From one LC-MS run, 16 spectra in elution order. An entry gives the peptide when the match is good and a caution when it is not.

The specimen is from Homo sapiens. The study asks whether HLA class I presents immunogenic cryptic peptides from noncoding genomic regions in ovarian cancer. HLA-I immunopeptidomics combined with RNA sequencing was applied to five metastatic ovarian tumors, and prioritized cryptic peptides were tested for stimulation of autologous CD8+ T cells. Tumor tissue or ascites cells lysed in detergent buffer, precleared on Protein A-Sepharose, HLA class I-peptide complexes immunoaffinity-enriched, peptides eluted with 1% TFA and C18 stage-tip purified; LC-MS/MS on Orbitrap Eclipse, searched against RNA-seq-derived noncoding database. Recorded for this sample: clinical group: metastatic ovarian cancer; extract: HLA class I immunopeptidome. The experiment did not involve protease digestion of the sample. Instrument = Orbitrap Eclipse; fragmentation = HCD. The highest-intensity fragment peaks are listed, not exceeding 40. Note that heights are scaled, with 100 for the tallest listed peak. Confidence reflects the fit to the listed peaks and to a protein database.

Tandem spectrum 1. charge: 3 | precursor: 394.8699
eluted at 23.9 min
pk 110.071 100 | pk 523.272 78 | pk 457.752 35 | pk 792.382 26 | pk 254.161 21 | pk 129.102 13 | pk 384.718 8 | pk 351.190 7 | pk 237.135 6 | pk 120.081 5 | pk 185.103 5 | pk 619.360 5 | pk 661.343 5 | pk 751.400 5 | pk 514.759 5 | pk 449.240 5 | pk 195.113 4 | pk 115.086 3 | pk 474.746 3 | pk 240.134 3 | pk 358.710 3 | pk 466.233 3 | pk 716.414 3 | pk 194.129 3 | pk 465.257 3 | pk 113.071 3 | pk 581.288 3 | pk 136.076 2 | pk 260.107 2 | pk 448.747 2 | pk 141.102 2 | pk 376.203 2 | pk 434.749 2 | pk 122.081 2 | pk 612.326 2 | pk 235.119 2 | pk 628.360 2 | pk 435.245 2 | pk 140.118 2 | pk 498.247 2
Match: HPRPNFRQM - secure, 99%
Molecular formula: C51H79N19O12S | Calculated monoisotopic mass: 1181.5876 Da | Source protein: Filamin-C (FLNC, Q14315)
Matched peaks: 110.071 [immonium H], 120.081 [immonium F], 235.119 [b_2], 254.161 [internal PR], 260.107 [y_2-H2O], 465.257 [internal PRPN], 466.233 [y_7-NH3(2+)], 474.746 [y_7(2+)], 514.759 [y_8-NH3(2+)], 523.272 [y_8(2+)], 581.288 [y_4], 612.326 [internal PRPNF], 792.382 [y_6]

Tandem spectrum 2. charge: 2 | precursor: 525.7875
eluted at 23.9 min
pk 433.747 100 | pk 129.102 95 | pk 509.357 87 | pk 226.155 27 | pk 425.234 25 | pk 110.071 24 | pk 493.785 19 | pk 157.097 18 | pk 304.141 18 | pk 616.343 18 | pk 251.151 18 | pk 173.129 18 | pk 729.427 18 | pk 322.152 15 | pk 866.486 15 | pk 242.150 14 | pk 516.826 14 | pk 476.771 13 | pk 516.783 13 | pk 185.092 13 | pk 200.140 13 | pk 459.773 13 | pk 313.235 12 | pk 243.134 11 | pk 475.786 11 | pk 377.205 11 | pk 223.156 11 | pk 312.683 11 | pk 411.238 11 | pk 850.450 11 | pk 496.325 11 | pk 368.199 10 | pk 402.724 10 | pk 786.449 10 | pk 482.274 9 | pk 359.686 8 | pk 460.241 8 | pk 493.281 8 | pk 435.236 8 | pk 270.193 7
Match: SPHLNKNQL - secure, 99%
Molecular formula: C45H75N15O14 | Calculated monoisotopic mass: 1049.5618 Da | Source protein: Biorientation of chromosomes in cell division protein 1-like 1 (BOD1L1, Q8NFC6)
Matched peaks: 110.071 [immonium H], 157.097 [a_2], 185.092 [b_2], 242.150 [y_2-H2O], 243.134 [y_2-NH3], 304.141 [b_3-H2O], 322.152 [b_3], 425.234 [y_7-NH3(2+)], 433.747 [y_7(2+)], 435.236 [b_4], 460.241 [b_8(2+)], 482.274 [y_8(2+)], 516.783 [parent-H2O(2+)], 616.343 [y_5], 729.427 [y_6], 866.486 [y_7]

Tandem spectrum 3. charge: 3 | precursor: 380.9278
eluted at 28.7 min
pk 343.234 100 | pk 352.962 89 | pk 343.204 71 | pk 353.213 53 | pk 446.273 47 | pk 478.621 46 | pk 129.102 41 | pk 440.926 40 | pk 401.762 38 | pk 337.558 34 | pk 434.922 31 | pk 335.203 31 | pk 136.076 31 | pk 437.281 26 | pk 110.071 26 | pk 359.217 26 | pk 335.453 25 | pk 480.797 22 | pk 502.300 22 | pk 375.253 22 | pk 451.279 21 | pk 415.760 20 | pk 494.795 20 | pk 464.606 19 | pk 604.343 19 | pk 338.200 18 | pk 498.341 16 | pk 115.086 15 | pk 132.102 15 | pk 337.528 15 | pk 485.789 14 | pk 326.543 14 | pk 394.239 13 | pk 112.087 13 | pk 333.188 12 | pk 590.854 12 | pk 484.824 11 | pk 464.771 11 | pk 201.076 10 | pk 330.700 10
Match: RVRVTKLRL - uncertain, 50% / KKLRLKAQR - outside chance, 5%
Another sequence also explains some of the peaks.
Matched peaks, taking the likeliest candidate: 112.087 [immonium R-NH3], 132.102 [y_1], 375.253 [parent-NH3(3+)]

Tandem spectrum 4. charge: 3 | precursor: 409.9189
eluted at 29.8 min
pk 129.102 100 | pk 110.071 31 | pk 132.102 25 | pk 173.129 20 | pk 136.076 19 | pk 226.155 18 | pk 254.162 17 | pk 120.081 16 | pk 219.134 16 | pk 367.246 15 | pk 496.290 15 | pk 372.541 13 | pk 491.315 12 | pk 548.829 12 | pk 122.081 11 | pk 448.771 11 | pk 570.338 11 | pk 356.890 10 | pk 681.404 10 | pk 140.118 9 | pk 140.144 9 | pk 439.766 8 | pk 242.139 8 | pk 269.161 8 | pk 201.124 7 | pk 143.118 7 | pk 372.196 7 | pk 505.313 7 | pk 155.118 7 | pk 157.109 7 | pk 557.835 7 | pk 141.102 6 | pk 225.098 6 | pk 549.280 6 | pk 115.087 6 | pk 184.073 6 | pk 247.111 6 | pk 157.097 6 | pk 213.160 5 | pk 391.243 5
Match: RPLEGKKSLSL - secure, 99%
Molecular formula: C54H98N16O16 | Calculated monoisotopic mass: 1226.7347 Da | Source protein: Nucleolar protein 8 (NOL8, Q76FK4)
Matched peaks: 132.102 [y_1], 201.124 [y_2-H2O], 219.134 [y_2], 254.162 [b_2], 367.246 [b_3], 439.766 [b_8-H2O(2+)], 448.771 [b_8(2+)], 496.290 [b_4], 505.313 [b_9(2+)], 548.829 [b_10(2+)], 681.404 [b_6]

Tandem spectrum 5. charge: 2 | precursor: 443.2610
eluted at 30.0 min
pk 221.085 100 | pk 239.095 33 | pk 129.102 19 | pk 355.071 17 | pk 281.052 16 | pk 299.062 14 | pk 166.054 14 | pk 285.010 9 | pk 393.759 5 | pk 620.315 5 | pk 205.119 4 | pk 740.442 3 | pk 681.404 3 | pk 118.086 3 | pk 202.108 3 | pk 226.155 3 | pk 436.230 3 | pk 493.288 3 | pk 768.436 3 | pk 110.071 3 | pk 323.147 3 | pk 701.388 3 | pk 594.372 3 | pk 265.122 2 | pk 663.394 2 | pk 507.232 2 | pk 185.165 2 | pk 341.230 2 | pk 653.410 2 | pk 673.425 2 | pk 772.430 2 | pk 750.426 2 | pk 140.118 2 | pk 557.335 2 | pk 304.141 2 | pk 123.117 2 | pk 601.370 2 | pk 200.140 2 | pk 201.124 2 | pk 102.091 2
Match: IARPVGSSV - probable, 85%
Molecular formula: C38H68N12O12 | Calculated monoisotopic mass: 884.5080 Da | Source protein: Fibroblast growth factor receptor-like 1 (FGFRL1, Q8N441)
Matched peaks: 118.086 [y_1], 205.119 [y_2], 341.230 [b_3], 594.372 [b_6], 653.410 [a_7], 663.394 [b_7-H2O], 681.404 [b_7], 701.388 [y_7], 740.442 [a_8], 750.426 [b_8-H2O], 768.436 [b_8], 772.430 [y_8]

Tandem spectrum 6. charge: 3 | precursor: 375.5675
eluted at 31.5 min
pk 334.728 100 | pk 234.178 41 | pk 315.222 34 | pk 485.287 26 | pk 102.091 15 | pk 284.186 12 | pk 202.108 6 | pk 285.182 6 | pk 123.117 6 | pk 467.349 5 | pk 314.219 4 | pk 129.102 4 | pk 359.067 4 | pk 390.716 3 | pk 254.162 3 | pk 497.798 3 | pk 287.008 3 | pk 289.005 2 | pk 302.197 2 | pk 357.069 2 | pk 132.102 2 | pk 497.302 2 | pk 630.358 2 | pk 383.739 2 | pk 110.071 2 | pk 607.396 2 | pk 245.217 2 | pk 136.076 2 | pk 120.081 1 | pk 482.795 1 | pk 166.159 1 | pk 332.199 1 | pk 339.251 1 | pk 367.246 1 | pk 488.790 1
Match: RPLKDRINL - probable, 90%
Molecular formula: C49H89N17O13 | Calculated monoisotopic mass: 1123.6826 Da | Source protein: Dihydrofolate reductase 2, mitochondrial (DHFR2, Q86XF0)
Matched peaks: 132.102 [y_1], 254.162 [b_2], 339.251 [a_3], 367.246 [b_3], 383.739 [b_6(2+)], 488.790 [b_8-NH3(2+)], 497.302 [b_8(2+)], 630.358 [y_5]

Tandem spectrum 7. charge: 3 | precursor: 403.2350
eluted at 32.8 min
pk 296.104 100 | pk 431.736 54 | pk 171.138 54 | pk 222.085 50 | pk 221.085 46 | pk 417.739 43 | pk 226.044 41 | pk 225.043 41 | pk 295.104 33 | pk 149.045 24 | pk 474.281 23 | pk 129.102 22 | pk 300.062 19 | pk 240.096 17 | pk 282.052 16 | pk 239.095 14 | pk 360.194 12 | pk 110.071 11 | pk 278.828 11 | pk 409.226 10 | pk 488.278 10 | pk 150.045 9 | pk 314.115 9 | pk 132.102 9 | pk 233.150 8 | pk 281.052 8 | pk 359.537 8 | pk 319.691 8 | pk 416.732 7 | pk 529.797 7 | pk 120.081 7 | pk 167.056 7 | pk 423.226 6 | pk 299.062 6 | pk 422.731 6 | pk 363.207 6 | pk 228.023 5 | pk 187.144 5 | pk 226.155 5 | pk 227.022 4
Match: LPRRDSHLTL - secure, 99%
Molecular formula: C52H90N18O15 | Calculated monoisotopic mass: 1206.6833 Da | Source protein: Large ribosomal subunit protein bL17m (MRPL17, Q9NRX2)
Matched peaks: 110.071 [immonium H], 132.102 [y_1], 233.150 [y_2], 319.691 [b_5(2+)], 363.207 [b_6(2+)], 422.731 [b_7-H2O(2+)], 423.226 [b_7-NH3(2+)], 431.736 [b_7(2+)], 488.278 [b_8(2+)], 529.797 [b_9-H2O(2+)]

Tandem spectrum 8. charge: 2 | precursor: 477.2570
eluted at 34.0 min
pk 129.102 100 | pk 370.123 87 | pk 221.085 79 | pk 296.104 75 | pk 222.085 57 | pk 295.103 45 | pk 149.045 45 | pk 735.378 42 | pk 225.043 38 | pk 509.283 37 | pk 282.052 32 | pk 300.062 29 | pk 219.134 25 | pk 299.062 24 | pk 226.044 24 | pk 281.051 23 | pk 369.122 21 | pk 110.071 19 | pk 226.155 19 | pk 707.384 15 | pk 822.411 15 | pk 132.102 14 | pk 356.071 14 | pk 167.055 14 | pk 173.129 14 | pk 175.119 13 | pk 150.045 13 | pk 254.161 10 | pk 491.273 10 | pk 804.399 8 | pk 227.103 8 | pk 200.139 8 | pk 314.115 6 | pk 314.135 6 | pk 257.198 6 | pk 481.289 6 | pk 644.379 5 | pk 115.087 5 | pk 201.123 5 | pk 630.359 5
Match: RPAPSPESI - secure, 99%
Molecular formula: C41H68N12O14 | Calculated monoisotopic mass: 952.4978 Da | Source protein: ATP-dependent RNA helicase DDX54 (DDX54, Q8TDD1)
Matched peaks: 132.102 [y_1], 201.123 [y_2-H2O], 219.134 [y_2], 254.161 [b_2], 481.289 [a_5], 491.273 [b_5-H2O], 509.283 [b_5], 707.384 [a_7], 735.378 [b_7], 804.399 [b_8-H2O], 822.411 [b_8]

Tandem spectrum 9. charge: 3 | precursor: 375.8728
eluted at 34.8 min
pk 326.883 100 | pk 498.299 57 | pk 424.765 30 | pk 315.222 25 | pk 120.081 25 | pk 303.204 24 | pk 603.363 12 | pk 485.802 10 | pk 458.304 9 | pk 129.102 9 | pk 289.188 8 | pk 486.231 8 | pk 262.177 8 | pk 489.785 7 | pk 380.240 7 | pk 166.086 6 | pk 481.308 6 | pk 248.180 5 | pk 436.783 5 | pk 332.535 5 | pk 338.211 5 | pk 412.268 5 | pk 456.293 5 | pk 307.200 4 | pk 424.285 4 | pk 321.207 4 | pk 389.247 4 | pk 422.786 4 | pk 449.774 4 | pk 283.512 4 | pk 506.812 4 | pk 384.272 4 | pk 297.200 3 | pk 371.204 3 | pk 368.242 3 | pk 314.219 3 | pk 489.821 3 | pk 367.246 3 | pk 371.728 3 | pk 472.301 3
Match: RVDDFKKAF - probable, 90%
Molecular formula: C52H80N14O14 | Calculated monoisotopic mass: 1124.5978 Da | Source protein: Caveolae-associated protein 1 (CAVIN1, Q6NZI2)
Matched peaks: 120.081 [b_2-NH3(2+)], 166.086 [y_1], 371.204 [b_3], 486.231 [b_4]

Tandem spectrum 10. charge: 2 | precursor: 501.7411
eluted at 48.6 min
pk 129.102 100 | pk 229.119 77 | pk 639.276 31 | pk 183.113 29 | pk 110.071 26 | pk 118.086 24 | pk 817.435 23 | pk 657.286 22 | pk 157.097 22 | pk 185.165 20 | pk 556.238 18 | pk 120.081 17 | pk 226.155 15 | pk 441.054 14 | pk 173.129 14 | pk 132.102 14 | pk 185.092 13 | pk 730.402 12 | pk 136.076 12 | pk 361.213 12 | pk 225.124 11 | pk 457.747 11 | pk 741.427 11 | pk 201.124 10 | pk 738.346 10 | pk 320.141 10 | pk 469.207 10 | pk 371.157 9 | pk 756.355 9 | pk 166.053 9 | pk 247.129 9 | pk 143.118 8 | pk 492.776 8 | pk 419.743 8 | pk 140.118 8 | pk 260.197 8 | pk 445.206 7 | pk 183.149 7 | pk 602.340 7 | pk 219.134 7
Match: SPDAGQTVEV - secure, 99%
Molecular formula: C41H67N11O18 | Calculated monoisotopic mass: 1001.4666 Da | Source protein: H/ACA ribonucleoprotein complex non-core subunit NAF1 (NAF1, Q96HR8)
Matched peaks: 118.086 [y_1], 157.097 [a_2], 185.092 [b_2], 229.119 [y_2-H2O], 247.129 [y_2], 371.157 [b_4], 469.207 [internal PDAGQ], 556.238 [b_6], 639.276 [b_7-H2O], 657.286 [b_7], 738.346 [b_8-H2O], 756.355 [b_8]

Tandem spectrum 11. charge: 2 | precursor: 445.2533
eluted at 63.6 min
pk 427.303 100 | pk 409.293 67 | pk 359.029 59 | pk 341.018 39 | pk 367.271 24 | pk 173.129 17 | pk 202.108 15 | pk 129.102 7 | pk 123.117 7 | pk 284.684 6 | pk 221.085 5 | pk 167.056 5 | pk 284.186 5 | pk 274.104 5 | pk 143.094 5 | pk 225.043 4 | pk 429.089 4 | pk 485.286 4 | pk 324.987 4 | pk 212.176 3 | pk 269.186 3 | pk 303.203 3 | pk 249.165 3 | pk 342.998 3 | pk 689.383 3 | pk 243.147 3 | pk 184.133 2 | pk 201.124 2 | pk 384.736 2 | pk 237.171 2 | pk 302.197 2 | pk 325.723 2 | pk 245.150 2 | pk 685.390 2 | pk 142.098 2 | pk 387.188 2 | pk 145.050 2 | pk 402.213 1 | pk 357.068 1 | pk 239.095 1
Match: SLSDALKGV - uncertain, 40%
Matched peaks: 173.129 [a_2], 201.124 [b_2], 303.203 [y_3], 689.383 [y_7]

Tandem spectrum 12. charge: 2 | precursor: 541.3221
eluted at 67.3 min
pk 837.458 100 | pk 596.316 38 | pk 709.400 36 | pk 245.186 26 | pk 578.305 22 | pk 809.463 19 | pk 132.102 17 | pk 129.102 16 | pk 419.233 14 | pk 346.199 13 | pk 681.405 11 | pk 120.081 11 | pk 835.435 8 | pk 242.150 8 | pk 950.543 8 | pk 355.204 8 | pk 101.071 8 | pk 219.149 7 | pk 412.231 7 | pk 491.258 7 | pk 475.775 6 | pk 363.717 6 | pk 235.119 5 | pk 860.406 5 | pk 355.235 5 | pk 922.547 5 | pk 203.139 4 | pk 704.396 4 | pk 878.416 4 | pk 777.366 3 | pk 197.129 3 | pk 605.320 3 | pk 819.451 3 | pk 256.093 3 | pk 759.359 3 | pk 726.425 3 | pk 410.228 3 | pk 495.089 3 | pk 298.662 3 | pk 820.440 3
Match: RPASPSLQLL - secure, 99%
Molecular formula: C48H84N14O14 | Calculated monoisotopic mass: 1080.6291 Da | Source protein: RelA-associated inhibitor (PPP1R13L, Q8WUF5)
Matched peaks: 101.071 [immonium Q], 132.102 [y_1], 242.150 [internal LQ], 245.186 [y_2], 298.662 [b_6(2+)], 346.199 [b_7-H2O(2+)], 355.204 [b_7(2+)], 355.235 [y_3-H2O], 410.228 [b_8-H2O(2+)], 412.231 [b_4], 419.233 [b_8(2+)], 475.775 [b_9(2+)], 578.305 [b_6-H2O], 596.316 [b_6], 681.405 [a_7], 709.400 [b_7], 809.463 [a_8], 819.451 [b_8-H2O], 820.440 [b_8-NH3], 837.458 [b_8], 922.547 [a_9], 950.543 [b_9]

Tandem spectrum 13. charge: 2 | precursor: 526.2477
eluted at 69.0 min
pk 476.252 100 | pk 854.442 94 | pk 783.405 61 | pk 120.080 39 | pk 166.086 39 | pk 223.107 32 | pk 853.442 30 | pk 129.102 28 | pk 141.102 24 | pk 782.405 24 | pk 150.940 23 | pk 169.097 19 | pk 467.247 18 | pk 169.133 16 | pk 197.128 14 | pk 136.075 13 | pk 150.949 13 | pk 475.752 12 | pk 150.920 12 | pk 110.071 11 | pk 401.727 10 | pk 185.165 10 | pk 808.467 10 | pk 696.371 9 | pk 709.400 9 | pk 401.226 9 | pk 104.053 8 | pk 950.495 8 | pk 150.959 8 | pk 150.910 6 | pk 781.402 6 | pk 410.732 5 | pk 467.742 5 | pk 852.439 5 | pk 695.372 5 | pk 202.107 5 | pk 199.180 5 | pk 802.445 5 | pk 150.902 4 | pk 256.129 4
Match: VINNQEMGF - probable, 90%
Molecular formula: C45H70N12O15S | Calculated monoisotopic mass: 1050.4804 Da | Source protein: Spectrin beta chain, non-erythrocytic 1 (SPTBN1, Q01082)
Matched peaks: 104.053 [immonium M], 120.080 [immonium F], 166.086 [y_1], 185.165 [a_2], 223.107 [y_2]

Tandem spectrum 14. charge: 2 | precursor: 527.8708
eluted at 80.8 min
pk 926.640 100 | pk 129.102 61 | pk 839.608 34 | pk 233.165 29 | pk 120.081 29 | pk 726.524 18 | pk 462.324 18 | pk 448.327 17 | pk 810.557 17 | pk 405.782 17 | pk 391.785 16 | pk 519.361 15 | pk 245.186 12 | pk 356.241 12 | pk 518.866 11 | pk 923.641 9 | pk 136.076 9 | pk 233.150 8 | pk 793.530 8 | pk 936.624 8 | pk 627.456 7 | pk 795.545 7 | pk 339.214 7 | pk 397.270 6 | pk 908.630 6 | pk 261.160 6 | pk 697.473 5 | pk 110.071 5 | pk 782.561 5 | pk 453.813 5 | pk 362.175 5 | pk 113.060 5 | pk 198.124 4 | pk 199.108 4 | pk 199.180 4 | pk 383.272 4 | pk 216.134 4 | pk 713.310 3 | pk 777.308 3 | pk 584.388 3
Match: KSLVRLLLL - secure, 99%
Molecular formula: C50H95N13O11 | Calculated monoisotopic mass: 1053.7274 Da | Source protein: Ribonuclease pancreatic (RNASE1, P07998)
Matched peaks: 198.124 [b_2-H2O], 199.108 [b_2-NH3], 216.134 [b_2], 245.186 [y_2], 397.270 [b_7-NH3(2+)], 405.782 [b_7(2+)], 453.813 [b_8-NH3(2+)], 462.324 [b_8(2+)], 518.866 [parent-H2O(2+)], 519.361 [parent-NH3(2+)], 584.388 [b_5], 627.456 [y_5], 697.473 [b_6], 726.524 [y_6], 782.561 [a_7], 793.530 [b_7-NH3], 810.557 [b_7], 839.608 [y_7], 908.630 [y_8-H2O], 923.641 [b_8], 926.640 [y_8]

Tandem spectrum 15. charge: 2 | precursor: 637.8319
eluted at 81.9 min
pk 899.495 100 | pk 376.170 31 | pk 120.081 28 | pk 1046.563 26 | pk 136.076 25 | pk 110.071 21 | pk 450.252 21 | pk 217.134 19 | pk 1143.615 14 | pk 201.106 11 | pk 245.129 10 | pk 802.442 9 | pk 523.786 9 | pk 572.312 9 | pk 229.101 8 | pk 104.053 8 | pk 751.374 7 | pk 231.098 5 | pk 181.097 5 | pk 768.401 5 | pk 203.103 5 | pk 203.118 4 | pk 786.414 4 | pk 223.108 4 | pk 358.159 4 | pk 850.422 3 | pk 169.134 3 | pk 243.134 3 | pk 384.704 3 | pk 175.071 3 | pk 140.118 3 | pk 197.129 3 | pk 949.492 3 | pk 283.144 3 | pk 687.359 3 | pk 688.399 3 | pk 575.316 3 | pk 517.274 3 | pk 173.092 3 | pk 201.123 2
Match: MPFPNIRSAEL - secure, 99%
Molecular formula: C57H91N15O16S | Calculated monoisotopic mass: 1273.6489 Da
Matched peaks: 104.053 [immonium M], 120.081 [immonium F], 201.106 [a_2], 217.134 [internal PF-CO], 229.101 [b_2], 243.134 [y_2-H2O], 245.129 [internal PF], 358.159 [b_3-H2O], 376.170 [b_3], 450.252 [y_8(2+)], 523.786 [y_9(2+)], 572.312 [y_10(2+)], 575.316 [y_5], 688.399 [y_6], 802.442 [y_7], 899.495 [y_8], 1046.563 [y_9], 1143.615 [y_10]

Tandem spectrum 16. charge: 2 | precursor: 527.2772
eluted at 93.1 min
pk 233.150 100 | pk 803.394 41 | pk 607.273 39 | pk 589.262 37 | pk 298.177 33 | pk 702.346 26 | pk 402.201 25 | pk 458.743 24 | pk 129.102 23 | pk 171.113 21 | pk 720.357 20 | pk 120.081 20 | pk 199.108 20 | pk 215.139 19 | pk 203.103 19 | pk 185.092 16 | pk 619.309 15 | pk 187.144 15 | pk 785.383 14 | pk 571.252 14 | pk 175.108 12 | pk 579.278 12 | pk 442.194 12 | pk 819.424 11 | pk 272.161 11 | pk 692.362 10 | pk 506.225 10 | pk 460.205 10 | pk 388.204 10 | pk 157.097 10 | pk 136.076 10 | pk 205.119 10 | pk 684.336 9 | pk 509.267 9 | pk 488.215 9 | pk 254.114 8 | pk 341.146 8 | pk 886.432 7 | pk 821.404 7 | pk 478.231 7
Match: TPSSSFLTTL - secure, 98%
Molecular formula: C47H76N10O17 | Calculated monoisotopic mass: 1052.5390 Da | Source protein: Gamma-interferon-inducible protein 16 (IFI16, Q16666)
Matched peaks: 120.081 [immonium F], 157.097 [internal PS-CO], 171.113 [a_2], 175.108 [internal TT-CO], 185.092 [internal PS], 199.108 [b_2], 203.103 [internal TT], 215.139 [y_2-H2O], 233.150 [y_2], 442.194 [b_5-H2O], 460.205 [b_5], 506.225 [internal PSSSF], 579.278 [a_6], 589.262 [b_6-H2O], 607.273 [b_6], 619.309 [internal PSSSFL], 692.362 [a_7], 702.346 [b_7-H2O], 720.357 [b_7], 803.394 [b_8-H2O], 821.404 [b_8]